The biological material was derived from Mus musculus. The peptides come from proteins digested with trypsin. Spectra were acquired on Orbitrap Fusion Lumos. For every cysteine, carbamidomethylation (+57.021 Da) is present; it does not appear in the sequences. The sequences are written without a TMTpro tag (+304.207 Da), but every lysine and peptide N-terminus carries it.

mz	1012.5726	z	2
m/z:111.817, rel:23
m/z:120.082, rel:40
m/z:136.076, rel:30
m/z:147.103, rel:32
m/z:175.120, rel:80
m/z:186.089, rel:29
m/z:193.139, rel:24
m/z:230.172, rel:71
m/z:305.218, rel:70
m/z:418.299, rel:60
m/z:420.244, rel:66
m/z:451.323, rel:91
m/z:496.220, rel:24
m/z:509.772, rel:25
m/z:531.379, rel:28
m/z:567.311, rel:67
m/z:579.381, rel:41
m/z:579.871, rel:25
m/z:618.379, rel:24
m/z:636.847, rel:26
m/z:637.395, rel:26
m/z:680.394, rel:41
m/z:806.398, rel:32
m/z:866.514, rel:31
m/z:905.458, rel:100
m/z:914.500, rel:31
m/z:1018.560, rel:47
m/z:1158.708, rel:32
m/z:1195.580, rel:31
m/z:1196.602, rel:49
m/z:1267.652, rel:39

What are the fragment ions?
y(1) +K 451.32 | y(2) +Q 579.38 | y(5) +GMV 866.51 | b(1) +D 420.24 | b(2) +F 567.31 | b(3) +I 680.39 | b(5) +FS 914.50 | imm(F) 120.08 | cleaved tag 305.22

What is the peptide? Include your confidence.
DFIFSMLGMVQK (99%)